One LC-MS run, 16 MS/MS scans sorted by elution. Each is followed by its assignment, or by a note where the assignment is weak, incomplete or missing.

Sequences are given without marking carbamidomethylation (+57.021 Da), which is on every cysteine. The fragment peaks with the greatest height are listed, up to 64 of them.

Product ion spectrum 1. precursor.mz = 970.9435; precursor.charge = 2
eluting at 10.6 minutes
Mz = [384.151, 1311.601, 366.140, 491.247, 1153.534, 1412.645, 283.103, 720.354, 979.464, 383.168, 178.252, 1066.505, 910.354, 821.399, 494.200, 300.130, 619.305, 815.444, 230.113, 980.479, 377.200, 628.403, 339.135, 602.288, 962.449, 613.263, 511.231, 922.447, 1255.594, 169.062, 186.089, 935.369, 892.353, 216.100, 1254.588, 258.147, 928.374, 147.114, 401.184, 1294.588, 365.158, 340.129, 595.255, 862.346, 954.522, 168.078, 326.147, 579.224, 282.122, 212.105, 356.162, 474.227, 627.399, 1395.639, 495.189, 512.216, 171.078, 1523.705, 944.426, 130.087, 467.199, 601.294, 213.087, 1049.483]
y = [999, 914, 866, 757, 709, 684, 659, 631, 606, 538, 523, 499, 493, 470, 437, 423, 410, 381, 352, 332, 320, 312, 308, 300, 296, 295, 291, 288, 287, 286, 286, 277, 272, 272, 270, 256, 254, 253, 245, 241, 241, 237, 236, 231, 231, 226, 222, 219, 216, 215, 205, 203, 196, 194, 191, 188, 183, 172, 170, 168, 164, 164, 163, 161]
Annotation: y1 +K 147.114, y3 +TE 377.200, y4 +N 491.247, y5 +Q 619.305, y6 +T 720.354, y7 +T 821.399, y8 +T 922.447, y9 +G 979.464, y10 +S 1066.505, y11 +S 1153.534, y12 +T 1254.588, y13 +G 1311.601, y14 +T 1412.645, b2 +QG 186.089, b3 +N 300.130, b4 +T 401.184, y1-NH3 130.087, y2-H2O 258.147, y4-NH3 474.227, y5-H2O 601.294, y5-NH3 602.288, y9-NH3 962.449, y10-NH3 1049.483, y13-NH3 1294.588, y14-NH3 1395.639, y15-NH3 1523.705, b2-H2O 168.078, b2-NH3 169.062, b3-H2O 282.122, b3-NH3 283.103, b4-H2O 383.168, b4-NH3 384.151, b5-H2O 511.231, b5-NH3 512.216, b6-NH3 613.263, internal TQ-H2O 212.105, internal NT 216.100, internal TQ 230.113, y12 13C 1255.594
Peptide call: QGNTQTGTSSGTTTQNTEK
Probability: 99%
Molecular formula: C74H125N25O36 | Calculated mass: 1939.8719 Da | Mass error: +0.3 ppm

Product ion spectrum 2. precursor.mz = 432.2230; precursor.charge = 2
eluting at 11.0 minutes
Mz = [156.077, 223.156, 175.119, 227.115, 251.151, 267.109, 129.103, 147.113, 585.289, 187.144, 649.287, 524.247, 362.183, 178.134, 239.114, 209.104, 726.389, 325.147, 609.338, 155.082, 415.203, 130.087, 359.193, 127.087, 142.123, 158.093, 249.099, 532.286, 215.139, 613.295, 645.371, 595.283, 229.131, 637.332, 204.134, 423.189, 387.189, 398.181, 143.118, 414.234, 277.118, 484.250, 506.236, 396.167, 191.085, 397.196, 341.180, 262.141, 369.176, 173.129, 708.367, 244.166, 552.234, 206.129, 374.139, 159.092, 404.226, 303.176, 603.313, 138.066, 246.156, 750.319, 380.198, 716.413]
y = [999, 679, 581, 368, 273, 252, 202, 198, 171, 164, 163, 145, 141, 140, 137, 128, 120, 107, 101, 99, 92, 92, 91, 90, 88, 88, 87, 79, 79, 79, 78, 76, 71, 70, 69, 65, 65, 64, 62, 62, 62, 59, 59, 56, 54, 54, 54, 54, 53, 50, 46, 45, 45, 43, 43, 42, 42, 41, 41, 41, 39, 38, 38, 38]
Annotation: y1 +R 175.119, y2 +Q 303.176, y3 +T 404.226, y4 +Q 532.286, y5 +L 645.371, y6 +A 716.413, y1-NH3 158.093, b2-CH4SO 155.082, a2 191.085
Peptide call: M[Oxidation]ALQTQR
Probability: 90%
Molecular formula: C34H62N12O12S | Calculated mass: 862.4331 Da | Mass error: -1.9 ppm

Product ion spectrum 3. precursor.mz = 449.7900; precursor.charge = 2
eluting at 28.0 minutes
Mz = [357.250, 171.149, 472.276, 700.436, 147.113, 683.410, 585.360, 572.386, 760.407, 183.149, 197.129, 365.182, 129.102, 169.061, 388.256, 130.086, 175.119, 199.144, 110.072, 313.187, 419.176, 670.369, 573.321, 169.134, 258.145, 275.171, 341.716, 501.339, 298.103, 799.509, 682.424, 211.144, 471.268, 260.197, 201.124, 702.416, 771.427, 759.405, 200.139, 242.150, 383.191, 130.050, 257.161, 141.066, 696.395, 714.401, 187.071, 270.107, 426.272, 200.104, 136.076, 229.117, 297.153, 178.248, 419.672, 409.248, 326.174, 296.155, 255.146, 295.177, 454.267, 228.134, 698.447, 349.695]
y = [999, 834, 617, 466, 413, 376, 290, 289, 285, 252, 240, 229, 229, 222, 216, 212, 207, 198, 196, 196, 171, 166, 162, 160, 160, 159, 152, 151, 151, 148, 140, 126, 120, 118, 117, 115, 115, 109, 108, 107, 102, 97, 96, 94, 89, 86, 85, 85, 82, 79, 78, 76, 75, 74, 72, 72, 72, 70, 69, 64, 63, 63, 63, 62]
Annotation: y1 +K 147.113, y2 +Q 275.171, y3 +L 388.256, y4 +L 501.339, y6 +QA 700.436, y7 +V 799.509, b2 +VV 199.144, y1-H2O 129.102, y1-NH3 130.086, y2-H2O 257.161, y2-NH3 258.145, y6-NH3 683.410, a2 171.149, internal QAL 313.187, internal QALL 426.272
Peptide call: VVQALLQK
Probability: 99%
Molecular formula: C41H75N11O11 | Calculated mass: 897.5648 Da | Mass error: +0.8 ppm
Probable co-eluting peptide: EGEIDPIK (2+, m/z 450.74): b2 187.071, y2 260.197, y3 357.250, y4 472.276, y5 585.360, y6 714.401, y7 771.427

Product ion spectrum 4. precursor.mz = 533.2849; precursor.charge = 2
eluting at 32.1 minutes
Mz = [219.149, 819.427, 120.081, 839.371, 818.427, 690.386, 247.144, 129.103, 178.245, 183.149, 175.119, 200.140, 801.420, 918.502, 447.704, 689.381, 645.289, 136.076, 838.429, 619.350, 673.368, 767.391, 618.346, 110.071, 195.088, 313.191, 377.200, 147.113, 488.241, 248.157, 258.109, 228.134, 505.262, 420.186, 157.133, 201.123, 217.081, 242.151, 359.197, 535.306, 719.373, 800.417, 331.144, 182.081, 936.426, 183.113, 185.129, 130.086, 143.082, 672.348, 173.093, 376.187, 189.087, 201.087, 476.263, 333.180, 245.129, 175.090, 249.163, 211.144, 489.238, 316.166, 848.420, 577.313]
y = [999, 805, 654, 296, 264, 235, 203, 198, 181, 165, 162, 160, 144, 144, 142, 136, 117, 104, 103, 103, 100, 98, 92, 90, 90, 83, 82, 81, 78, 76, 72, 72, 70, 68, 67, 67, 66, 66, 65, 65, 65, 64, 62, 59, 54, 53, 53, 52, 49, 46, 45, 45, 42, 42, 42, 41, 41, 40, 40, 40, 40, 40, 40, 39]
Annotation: y1 +K 147.113, y3 +ET 377.200, y4 +Q 505.262, y5 +L 618.346, y6 +A 689.381, y7 +E 818.427, b2 +FV 247.144, b3 +E 376.187, y1-H2O 129.103, y1-NH3 130.086, y3-H2O 359.197, y7-H2O 800.417, a2 219.149, F immonium 120.081, y5 13C 619.350, y6 13C 690.386, y7-H2O 13C 801.420, y7 13C 819.427
Peptide call: FVEALQETK via the M+1 peak
Probability: 90%
Molecular formula: C48H77N11O16 | Calculated mass: 1063.5550 Da

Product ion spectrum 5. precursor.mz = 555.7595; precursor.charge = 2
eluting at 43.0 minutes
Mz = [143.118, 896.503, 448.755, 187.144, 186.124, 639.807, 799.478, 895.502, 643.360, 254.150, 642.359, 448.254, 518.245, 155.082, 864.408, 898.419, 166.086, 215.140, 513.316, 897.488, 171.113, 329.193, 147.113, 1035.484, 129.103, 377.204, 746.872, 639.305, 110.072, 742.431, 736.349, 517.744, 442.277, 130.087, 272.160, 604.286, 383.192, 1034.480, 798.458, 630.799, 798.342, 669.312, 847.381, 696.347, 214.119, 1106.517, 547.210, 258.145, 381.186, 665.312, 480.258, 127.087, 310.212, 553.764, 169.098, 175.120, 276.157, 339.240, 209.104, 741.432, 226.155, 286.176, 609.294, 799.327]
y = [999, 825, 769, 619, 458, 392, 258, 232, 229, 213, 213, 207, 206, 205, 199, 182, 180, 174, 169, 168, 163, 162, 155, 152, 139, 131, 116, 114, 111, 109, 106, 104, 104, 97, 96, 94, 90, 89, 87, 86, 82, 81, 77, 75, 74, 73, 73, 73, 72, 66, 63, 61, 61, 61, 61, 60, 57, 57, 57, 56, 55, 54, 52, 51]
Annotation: y1 +R 175.120, y5 665.312, y6 +A 736.349, y7 +Q 864.408, y7-NH3 847.381
Peptide call: VM[Oxidation]QAMDLMR
Probability: 90%
Molecular formula: C44H79N13O14S3 | Calculated mass: 1109.5032 Da | Mass error: +1.2 ppm
Probable co-eluting peptide: GITIATAHVEYETEK (3+, m/z 554.62): y1 147.113, b2 171.113, b3 272.160, y2 276.157, y3 377.204, y5 669.312, y8 1034.480

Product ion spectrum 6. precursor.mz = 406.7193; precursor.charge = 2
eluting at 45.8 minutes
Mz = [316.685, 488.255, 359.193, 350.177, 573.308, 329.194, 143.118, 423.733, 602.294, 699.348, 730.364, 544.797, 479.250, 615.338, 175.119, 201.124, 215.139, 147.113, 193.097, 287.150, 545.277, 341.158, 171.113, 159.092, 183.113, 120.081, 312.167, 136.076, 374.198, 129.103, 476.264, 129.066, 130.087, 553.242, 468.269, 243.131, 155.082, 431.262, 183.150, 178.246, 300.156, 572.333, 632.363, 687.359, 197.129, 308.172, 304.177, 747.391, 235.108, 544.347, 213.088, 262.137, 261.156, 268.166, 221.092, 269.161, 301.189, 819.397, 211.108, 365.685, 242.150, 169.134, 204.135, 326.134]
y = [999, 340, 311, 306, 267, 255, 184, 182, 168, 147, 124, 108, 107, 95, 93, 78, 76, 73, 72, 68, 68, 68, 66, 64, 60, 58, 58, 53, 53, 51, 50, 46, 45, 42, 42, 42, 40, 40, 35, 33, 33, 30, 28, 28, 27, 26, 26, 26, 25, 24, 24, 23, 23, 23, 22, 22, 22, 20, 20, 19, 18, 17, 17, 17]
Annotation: y1 +K 147.113, y2 +D 262.137, y3 +P 359.193, y4 +W 545.277, y5 +G 602.294, y6 +P 699.348, y6²⁺ 350.177, b3 +LPG 268.166, y1-H2O 129.103, y1-NH3 130.087, a2 183.150, internal PGWPD 553.242, W immonium 159.092
Peptide call: LPGWPDK
Probability: 99%
Molecular formula: C39H57N9O10 | Calculated mass: 811.4228 Da | Mass error: +1.5 ppm
Probable co-eluting peptide: AGLEVDFRPGR (3+, m/z 406.22): b2 129.066, y1 175.119, b3 242.150, y3 329.194, y5 632.363, y6 747.391

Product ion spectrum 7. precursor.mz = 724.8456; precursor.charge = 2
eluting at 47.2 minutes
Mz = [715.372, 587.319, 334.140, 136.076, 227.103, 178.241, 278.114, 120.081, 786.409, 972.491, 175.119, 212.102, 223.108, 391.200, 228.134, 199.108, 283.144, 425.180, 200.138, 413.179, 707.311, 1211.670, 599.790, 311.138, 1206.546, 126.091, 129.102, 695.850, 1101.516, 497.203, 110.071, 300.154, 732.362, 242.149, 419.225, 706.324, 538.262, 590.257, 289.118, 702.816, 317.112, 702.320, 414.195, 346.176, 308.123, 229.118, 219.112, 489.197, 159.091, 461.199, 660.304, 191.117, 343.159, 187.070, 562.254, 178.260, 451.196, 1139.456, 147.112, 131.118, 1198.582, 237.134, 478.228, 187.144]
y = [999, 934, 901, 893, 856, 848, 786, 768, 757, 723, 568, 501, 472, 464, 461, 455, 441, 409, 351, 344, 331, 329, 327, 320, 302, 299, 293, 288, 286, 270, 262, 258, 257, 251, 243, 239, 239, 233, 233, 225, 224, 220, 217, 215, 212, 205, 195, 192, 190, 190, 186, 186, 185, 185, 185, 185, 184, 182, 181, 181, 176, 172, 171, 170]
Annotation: y1 +K 147.112, y5 419.225, y7 +PA 587.319, y9 +GA 715.372, y10 +A 786.409, y11 +W 972.491, y12 +E 1101.516, y13 +P 1198.582, y13²⁺ 599.790, y1-H2O 129.102, y11-NH3²⁺ 478.228, a2 223.108, internal PEW 413.179, Y immonium 136.076, W immonium 159.091
Peptide call: SYPEWAGAPAGSAGK
Probability: 99%
Molecular formula: C65H93N17O21 | Calculated mass: 1447.6732 Da | Mass error: +2.4 ppm

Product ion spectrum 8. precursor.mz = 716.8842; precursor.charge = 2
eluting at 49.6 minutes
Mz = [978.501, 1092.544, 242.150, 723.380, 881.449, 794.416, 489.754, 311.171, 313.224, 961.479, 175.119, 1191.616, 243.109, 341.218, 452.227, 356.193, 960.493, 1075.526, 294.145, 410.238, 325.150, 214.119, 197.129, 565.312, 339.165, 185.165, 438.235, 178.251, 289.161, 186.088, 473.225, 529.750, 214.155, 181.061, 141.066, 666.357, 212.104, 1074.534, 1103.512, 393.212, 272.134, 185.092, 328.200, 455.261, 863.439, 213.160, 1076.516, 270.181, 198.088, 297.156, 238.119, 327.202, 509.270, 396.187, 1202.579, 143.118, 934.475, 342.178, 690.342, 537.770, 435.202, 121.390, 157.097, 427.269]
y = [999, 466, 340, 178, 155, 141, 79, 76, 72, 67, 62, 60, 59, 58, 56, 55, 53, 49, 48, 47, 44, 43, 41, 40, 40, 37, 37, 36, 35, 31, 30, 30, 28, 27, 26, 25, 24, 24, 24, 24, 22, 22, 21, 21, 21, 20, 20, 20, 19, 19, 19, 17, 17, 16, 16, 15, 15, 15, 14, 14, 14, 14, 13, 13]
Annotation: y1 +R 175.119, y2 +N 289.161, y3 +Y 452.227, y4 +L 565.312, y5 +T 666.357, y6 +G 723.380, y7 +A 794.416, y8 +S 881.449, y9 +P 978.501, y9²⁺ 489.754, y10 +N 1092.544, y11 +V 1191.616, b3 +AGL 242.150, b4 +V 341.218, b5 +N 455.261, y2-NH3 272.134, y3-NH3 435.202, y8-H2O 863.439, y9-H2O 960.493, y9-NH3 961.479, y10-H2O 1074.534, y10-NH3 1075.526, y10-H2O²⁺ 537.770, b5-NH3 438.235, a3 214.155, a4 313.224, a5 427.269, internal PS-CO 157.097, internal PS 185.092, internal LV-CO 185.165, internal NP 212.104, internal LV 213.160, internal VN 214.119, internal GLV 270.181, internal VNP 311.171, internal LVN 327.202
Peptide call: AGLVNPSAGTLYNR
Probability: 99%
Molecular formula: C62H101N19O20 | Calculated mass: 1431.7470 Da | Mass error: +4.8 ppm

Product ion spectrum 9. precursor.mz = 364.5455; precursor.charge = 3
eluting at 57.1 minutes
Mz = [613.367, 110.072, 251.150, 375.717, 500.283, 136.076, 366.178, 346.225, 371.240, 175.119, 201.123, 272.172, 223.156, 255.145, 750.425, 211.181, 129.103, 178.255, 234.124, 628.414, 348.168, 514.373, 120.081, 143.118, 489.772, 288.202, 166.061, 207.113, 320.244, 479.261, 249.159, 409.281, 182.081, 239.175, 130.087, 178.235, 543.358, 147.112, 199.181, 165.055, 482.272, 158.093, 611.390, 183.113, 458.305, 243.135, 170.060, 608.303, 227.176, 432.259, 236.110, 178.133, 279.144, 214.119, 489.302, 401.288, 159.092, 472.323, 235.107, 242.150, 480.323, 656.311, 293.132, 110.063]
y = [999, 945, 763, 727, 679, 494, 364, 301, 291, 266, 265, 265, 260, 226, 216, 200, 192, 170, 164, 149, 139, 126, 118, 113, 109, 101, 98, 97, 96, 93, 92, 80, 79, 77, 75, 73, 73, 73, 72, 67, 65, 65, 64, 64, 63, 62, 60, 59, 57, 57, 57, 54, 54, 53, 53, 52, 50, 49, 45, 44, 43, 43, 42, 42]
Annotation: y1 +R 175.119, y2 +P 272.172, y3 +V 371.240, y4 +E 500.283, y5 +L 613.367, y6 +H 750.425, y6²⁺ 375.717, y7²⁺ +L 432.259, y8²⁺ +D 489.772, b4 479.261, y1-NH3 158.093, y2-NH3 255.145, y4-H2O 482.272, a2 201.123, internal LH-CO 223.156, internal LE 243.135, internal LH 251.150, internal DLH 366.178, H immonium 110.072
Peptide call: IDLHLEVPR
Probability: 99%
Molecular formula: C49H82N14O14 | Calculated mass: 1090.6135 Da | Mass error: +1.1 ppm

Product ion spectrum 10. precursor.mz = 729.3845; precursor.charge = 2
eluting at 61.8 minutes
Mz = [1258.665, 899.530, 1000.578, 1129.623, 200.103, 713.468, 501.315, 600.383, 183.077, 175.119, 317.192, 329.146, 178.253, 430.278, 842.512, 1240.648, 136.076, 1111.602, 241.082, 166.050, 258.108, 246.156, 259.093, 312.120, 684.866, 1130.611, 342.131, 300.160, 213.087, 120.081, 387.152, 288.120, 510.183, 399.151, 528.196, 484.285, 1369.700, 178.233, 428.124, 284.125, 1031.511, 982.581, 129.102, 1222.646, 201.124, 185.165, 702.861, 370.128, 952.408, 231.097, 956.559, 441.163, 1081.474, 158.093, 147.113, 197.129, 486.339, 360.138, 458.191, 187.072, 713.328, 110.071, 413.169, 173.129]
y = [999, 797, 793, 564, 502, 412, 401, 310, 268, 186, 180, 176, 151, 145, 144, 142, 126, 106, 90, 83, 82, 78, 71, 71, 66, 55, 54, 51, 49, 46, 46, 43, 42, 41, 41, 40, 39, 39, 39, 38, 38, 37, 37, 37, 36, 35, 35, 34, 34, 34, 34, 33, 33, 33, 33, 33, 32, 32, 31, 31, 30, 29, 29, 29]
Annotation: y1 +R 175.119, y2 +A 246.156, y3 +A 317.192, y4 +L 430.278, y5 +A 501.315, y6 +V 600.383, y7 +L 713.468, y8 +E 842.512, y9 +G 899.530, y10 +T 1000.578, y11 +E 1129.623, y12 +E 1258.665, b2 +AQ 200.103, b3 +E 329.146, b4 +E 458.191, y1-NH3 158.093, y5-NH3 484.285, y11-H2O 1111.602, y12-H2O 1240.648, y13-NH3 1369.700, y13-H2O²⁺ 684.866, b2-NH3 183.077, b3-NH3 312.120, b4-NH3 441.163, internal GE 187.072, internal ET-H2O 213.087, internal ET 231.097, internal EE-H2O 241.082, internal QE 258.108, internal EE 259.093, internal ETG 288.120, internal EET-H2O 342.131, internal EET 360.138, internal QEE 387.152
Peptide call: AQEETGELVALAAR
Probability: 99%
Molecular formula: C61H104N18O23 | Calculated mass: 1456.7522 Da | Mass error: +1.6 ppm

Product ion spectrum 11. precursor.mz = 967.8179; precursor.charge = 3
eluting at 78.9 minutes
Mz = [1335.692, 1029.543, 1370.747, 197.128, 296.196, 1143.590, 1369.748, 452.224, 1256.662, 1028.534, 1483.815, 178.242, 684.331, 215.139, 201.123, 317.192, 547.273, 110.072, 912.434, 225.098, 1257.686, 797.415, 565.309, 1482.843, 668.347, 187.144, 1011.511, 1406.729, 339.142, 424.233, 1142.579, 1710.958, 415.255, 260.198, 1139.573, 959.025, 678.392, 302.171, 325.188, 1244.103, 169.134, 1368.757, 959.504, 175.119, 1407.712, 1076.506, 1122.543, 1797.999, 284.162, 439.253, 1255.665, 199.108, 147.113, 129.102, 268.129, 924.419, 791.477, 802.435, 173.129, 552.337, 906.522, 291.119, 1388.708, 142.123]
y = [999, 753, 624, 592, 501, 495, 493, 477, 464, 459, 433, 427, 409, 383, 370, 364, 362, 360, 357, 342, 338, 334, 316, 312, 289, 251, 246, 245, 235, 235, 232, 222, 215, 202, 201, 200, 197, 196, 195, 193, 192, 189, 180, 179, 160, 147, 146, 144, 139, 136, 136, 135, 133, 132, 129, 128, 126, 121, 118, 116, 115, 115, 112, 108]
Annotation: y1 +K 147.113, y2 +L 260.198, y5 +GDD 547.273, y6 +H 684.331, y7 +I 797.415, y9 +VD 1011.511, y10 +Q 1139.573, y12 +PV 1335.692, y12²⁺ 668.347, y13 +A 1406.729, y24²⁺ 1244.103, b2 +IT 215.139, b4 +VT 415.255, b11 1122.543, y1-H2O 129.102, y13-H2O 1388.708, b2-H2O 197.128, b3-H2O 296.196, a2 187.144, internal TVT-H2O 284.162, internal TVT 302.171, internal PVQ 325.188, H immonium 110.072
Peptide call: ITVTPTSSFMGSTGQAPVQVDIHGDDLK
Probability: 90%
Molecular formula: C125H201N33O44S | Calculated mass: 2900.4226 Da | Mass error: +3.2 ppm

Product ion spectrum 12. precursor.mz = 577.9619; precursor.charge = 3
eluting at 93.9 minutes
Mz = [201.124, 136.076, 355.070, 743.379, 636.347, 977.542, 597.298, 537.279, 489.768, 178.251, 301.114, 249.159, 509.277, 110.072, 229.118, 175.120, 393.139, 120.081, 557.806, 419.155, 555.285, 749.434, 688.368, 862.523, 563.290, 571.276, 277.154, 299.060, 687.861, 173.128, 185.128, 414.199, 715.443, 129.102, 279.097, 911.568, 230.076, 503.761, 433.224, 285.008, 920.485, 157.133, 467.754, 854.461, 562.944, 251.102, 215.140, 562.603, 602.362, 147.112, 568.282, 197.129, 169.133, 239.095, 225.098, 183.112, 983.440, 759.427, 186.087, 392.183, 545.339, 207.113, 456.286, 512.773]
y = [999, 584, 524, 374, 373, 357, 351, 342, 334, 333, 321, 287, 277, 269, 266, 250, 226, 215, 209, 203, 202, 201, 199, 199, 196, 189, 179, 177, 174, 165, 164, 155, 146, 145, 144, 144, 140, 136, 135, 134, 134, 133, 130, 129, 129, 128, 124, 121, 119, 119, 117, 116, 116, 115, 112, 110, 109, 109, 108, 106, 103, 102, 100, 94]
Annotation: y1 +R 175.120, y4 +NTF 537.279, y5 +V 636.347, y6 +I 749.434, y7 +L 862.523, y8 +D 977.542, y9²⁺ +H 557.806, y11²⁺ +PY 687.861, b2 +DL 229.118, b8 983.440, y12-H2O²⁺ 743.379, a2 201.124, H immonium 110.072, F immonium 120.081, Y immonium 136.076, y11²⁺ 13C 688.368
Peptide call: DLEPYHDLIVNTFR
Probability: 99%
Molecular formula: C79H118N20O24 | Calculated mass: 1730.8628 Da | Mass error: +0.6 ppm

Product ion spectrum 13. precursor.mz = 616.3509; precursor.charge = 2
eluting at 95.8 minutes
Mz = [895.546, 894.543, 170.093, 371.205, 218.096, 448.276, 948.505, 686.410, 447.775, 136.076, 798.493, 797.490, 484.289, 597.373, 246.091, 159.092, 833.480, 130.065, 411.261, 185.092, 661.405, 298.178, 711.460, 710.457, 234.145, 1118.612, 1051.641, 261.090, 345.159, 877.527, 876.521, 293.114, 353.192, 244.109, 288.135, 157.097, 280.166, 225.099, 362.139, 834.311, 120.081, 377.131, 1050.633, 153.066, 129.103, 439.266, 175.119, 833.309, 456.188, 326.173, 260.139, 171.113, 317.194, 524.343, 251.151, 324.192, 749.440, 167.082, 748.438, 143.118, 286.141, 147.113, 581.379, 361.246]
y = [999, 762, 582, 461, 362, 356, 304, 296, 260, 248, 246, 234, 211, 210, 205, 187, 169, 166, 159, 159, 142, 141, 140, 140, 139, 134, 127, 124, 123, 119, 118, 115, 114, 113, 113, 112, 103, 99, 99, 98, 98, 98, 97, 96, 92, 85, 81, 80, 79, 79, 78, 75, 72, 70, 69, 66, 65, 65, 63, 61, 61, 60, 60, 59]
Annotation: y1 +K 147.113, y3 +IT 361.246, y6 +PDI 686.410, y7 +F 833.480, y8 +D 948.505, y10 +GI 1118.612, b2 +LG 171.113, y1-H2O 129.103, a2 143.118, F immonium 120.081
Peptide call: LGIDFPDIITK
Probability: 90%
Molecular formula: C58H94N12O17 | Calculated mass: 1230.6860 Da | Mass error: +1.0 ppm

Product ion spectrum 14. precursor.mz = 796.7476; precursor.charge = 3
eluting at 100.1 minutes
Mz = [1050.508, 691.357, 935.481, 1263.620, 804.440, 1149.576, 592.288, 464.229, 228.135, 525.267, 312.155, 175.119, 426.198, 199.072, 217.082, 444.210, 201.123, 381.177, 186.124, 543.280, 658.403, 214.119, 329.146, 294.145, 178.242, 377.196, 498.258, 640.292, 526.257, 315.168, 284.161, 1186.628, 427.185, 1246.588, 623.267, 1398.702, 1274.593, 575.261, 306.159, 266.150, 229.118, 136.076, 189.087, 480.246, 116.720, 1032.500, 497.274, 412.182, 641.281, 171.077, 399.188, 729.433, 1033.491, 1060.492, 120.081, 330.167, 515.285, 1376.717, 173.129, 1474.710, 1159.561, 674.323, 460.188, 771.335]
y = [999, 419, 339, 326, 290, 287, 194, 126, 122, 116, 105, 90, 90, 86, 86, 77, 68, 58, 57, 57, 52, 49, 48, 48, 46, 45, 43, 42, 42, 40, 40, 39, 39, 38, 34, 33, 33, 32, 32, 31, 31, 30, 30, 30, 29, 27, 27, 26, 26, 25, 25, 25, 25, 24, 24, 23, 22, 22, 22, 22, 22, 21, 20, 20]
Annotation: y1 +R 175.119, y6 729.433, y10 1186.628, y12 +PD 1398.702, b2 +DL 229.118, y14-NH3²⁺ 804.440, a2 201.123
Peptide call: DLAGVGGGHLLPDPSSWQVEVVR
Probability: 60%
Probable co-eluting peptide: ESINVDMIVQSAMR (2+, m/z 796.89): b2 217.082, y2 306.159, b3 330.167, y3 377.196, b4 444.210, y4 464.229, b5 543.280, y5 592.288, y6 691.357, y8 935.481, y9 1050.508, y10 1149.576, y11 1263.620

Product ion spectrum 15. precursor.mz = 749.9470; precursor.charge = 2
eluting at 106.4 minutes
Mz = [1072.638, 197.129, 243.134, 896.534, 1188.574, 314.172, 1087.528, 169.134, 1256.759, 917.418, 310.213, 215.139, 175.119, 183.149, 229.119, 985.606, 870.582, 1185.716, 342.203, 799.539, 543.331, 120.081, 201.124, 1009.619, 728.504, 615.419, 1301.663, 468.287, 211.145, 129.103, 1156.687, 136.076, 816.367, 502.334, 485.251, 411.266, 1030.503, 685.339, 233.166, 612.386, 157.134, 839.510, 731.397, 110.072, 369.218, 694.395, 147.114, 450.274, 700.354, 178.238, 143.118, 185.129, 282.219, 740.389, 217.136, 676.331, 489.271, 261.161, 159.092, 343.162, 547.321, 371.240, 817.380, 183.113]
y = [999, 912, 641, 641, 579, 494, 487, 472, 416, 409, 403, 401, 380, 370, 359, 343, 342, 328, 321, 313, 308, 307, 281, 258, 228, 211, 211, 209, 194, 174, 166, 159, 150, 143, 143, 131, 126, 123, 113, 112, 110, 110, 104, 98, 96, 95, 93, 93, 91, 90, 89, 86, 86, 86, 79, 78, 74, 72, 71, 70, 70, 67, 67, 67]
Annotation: y1 +R 175.119, y4 +TLL 502.334, y5 +L 615.419, y6 +I 728.504, y7 +A 799.539, y8 +A 870.582, y9 +D 985.606, y10 +S 1072.638, y11 +L 1185.716, y12 +A 1256.759, b2 +LE 243.134, b3 +A 314.172, b7 700.354, a2 215.139
Peptide call: LEALSDAAILTLLR
Probability: 99%
Molecular formula: C67H119N17O21 | Calculated mass: 1497.8766 Da | Mass error: +1.9 ppm
Probable co-eluting peptide: DLLFIGGGIGLAPVR (2+, m/z 749.44): b2 229.119, b3 342.203, y3 371.240, b4 489.271, y6 612.386, y9 839.510, y10 896.534, y11 1009.619, y12 1156.687

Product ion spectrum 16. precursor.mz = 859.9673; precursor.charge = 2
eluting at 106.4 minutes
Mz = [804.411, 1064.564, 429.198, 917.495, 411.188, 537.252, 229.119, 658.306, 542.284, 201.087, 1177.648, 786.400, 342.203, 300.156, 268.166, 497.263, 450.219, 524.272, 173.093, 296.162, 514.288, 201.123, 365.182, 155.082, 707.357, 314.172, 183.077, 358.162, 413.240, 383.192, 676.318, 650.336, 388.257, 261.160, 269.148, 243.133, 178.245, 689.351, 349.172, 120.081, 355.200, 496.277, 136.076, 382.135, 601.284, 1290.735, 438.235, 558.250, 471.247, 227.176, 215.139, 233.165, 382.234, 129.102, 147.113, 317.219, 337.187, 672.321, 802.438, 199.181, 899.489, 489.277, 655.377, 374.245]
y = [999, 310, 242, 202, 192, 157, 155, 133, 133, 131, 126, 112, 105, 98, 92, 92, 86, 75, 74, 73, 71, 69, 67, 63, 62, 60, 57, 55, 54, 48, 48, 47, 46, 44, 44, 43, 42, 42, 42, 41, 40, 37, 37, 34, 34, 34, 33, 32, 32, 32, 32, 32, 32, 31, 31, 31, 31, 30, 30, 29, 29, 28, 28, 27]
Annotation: y1 +K 147.113, y3 +SD 349.172, y4 +T 450.219, y5 +S 537.252, y6 +L 650.336, y7 +G 707.357, y8 +P 804.411, y9 +L 917.495, y10 +F 1064.564, y11 +I 1177.648, y12 +L 1290.735, b2 +EA 201.087, b3 +L 314.172, b4 +D 429.198, b5 +L 542.284, b7 +IF 802.438, y1-H2O 129.102, y7-H2O 689.351, y8-H2O 786.400, y9-H2O 899.489, b2-H2O 183.077, b3-H2O 296.162, b4-H2O 411.188, b5-H2O 524.272, a2 173.093, a5 514.288, internal PG 155.082, internal LI-CO 199.181, internal LS 201.123, internal LI 227.176, internal LD 229.119, internal IF-CO 233.165, internal IF 261.160, internal LPG 268.166, internal ALD 300.156, internal LDL 342.203, internal PGLS 355.200, internal LIF 374.245, internal ALDL 413.240, F immonium 120.081
Peptide call: EALDLIFLPGLSTSDK
Probability: 99%
Molecular formula: C78H127N17O26 | Calculated mass: 1717.9138 Da | Mass error: +3.6 ppm

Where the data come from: The sample derives from Moorella thermoacetica ATCC 39073. Proteins were digested with trypsin. Peptides were fragmented with HCD and the spectra were recorded on Orbitrap Fusion Lumos.